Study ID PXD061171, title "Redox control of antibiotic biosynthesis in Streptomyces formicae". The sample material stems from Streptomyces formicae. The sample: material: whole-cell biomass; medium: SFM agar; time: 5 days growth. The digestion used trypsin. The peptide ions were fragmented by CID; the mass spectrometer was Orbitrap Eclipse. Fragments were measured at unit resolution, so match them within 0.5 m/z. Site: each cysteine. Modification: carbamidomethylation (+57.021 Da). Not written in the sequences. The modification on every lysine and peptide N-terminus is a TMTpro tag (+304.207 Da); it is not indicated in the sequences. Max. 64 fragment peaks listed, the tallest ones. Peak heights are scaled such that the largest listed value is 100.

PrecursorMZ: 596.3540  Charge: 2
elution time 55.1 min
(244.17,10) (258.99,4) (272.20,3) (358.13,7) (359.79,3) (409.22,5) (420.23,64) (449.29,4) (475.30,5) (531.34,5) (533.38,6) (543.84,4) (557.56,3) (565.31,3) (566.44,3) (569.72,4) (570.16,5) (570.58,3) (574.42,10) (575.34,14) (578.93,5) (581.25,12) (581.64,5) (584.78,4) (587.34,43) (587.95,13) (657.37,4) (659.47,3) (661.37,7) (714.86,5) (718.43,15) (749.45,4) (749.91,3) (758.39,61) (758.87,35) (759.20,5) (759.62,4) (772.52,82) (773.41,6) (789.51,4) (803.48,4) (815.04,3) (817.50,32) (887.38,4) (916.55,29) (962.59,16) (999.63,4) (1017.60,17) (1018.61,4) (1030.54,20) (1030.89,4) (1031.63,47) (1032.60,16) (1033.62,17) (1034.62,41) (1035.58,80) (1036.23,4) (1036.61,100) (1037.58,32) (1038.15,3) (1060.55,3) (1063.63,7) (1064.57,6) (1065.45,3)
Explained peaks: 531.34 [y5], 659.47 [y6], 772.52 [y7], 420.23 [b1], 533.38 [b2], 661.37 [b3], 718.43 [b4], 817.50 [b5], 916.55 [b6], 1017.60 [b7], 358.13 [y3-NH3], 999.63 [b7-H2O], 789.51 [a5], 587.34 [precursor-H2O++], 773.41 [y7 isotope], 1018.61 [b7 isotope]
Candidate: DLQGVVTR (almost certain)
Mods: only the fixed ones | Monoisotopic mass: 1190.6944 Da | Protein match: Peptidase C39-like domain-containing protein (KY5_1182c, A0A291Q361) | Measured neutral mass: 1190.693 Da | Residues whose order the peaks leave open: none